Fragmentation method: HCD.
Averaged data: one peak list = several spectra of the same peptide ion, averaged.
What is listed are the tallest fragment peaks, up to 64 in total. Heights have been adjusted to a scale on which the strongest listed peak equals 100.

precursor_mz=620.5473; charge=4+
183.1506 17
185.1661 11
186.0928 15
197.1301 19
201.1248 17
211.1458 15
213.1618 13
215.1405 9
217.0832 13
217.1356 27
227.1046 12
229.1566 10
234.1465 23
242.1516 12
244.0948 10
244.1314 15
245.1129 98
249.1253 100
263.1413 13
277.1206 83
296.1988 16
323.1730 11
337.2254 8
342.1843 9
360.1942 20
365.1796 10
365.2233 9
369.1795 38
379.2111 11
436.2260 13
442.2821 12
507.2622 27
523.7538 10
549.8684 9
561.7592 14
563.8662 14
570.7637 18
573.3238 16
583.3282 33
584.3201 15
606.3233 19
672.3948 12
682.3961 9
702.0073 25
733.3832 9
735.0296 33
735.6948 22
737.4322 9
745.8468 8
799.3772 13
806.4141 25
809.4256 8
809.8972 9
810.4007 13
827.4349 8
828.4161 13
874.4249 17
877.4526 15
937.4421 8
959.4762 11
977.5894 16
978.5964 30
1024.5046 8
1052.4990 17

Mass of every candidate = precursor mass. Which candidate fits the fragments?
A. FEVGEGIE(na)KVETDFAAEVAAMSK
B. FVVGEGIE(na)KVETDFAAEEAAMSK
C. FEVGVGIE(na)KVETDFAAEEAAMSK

Option A: FEVGEGIE(na)KVETDFAAEVAAMSK. The counts of b and y ions that match are 14 for A, 4 for B and 8 for C.

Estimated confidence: secure
Peak identities: 234.1465 -> y2 | 436.2260 -> y4 | 507.2622 -> y5 | 606.3233 -> y6 | 806.4141 -> y8 | 877.4526 -> y9 | 1024.5046 -> y10 | 874.4249 -> y16^2+ | 959.4762 -> y18^2+ | 1052.4990 -> y20^2+ | 702.0073 -> y20^3+ | 735.0296 -> y21^3+ | 277.1206 -> b2 | 937.4421 -> b17^2+ | 561.7592 -> y11-17^2+ | 249.1253 -> a2 | 242.1516 -> int VAA | 244.0948 -> int GEG